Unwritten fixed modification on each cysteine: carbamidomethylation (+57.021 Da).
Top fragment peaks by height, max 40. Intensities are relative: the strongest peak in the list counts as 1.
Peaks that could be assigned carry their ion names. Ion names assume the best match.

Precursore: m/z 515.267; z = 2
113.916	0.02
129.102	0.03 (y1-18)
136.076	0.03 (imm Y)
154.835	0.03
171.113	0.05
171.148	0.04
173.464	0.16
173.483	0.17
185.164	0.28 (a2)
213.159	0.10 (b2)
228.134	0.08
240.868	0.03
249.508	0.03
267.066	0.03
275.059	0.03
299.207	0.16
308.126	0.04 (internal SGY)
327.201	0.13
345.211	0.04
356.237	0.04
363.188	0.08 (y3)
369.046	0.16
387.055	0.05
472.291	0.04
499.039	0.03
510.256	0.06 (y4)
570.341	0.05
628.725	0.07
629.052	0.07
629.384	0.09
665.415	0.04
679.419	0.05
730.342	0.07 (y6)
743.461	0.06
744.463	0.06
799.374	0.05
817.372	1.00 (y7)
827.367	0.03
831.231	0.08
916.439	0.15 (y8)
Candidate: IVSGYFSEK (confidence 99%)
Modified residues: none
Calculated monoisotopic mass: 1028.5179 Da
Bond coverage: 5 of 8
Precursor neutral mass: 1028.519 Da

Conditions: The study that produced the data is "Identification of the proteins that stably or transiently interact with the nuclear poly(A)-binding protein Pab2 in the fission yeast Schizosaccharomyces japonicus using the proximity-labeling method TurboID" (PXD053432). The origin of the sample is Schizosaccharomyces japonicus. Recorded for this sample: material: vegetative cells; genotype: parental strain (untagged); treatment: no bait (parental control); extract: streptavidin enrichment of biotinylated proteins. Cleavage enzyme: trypsin. Tandem mass spectra were obtained on Orbitrap Fusion by means of HCD fragmentation.